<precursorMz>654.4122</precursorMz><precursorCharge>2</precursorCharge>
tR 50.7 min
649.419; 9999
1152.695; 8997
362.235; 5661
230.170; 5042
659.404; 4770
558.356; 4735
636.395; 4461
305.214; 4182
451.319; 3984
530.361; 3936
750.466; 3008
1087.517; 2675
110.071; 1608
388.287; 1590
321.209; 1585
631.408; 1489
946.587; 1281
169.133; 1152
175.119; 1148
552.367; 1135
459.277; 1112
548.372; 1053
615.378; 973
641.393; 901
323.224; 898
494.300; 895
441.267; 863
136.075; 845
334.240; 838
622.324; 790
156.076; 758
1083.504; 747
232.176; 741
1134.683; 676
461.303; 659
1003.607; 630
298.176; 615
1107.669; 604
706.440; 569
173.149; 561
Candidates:
  (+304.21)-GPVTPTK(+304.21) (confidence 99%)
Mods: a TMTpro tag on the N-terminus and a TMTpro tag on K7
Molecular formula: C47[13C]14H104N10[15N]4O16
Theoretical neutral mass: 1306.8106 Da
Precursor error: -0.6 ppm
Intensity explained: 53%
Cleavages seen: 5 of 6
Protein match: Transcription factor MafK (Mafk, Q61827)
Location: 124-130
Observed mass: 1306.810 Da
Peak identities: 298.176 = internal PVT, 305.214 = tag ion, 334.240 = a1, 362.235 = b1, 451.319 = y1, 530.361 = a3, 552.367 = y2, 558.356 = b3, 631.408 = y3-H2O, 641.393 = b4-H2O, 649.419 = y3, 659.404 = b4, 750.466 = y4, 946.587 = y6

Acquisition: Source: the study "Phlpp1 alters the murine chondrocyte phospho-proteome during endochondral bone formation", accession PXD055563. Source species: Mus musculus. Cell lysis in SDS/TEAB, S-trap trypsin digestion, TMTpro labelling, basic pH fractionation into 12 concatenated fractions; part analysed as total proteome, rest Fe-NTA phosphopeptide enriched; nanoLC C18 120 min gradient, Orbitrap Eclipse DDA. Sample conditions: material: chondrocytes; extract: total protein (unenriched); fraction: 10. Protein cleavage by trypsin.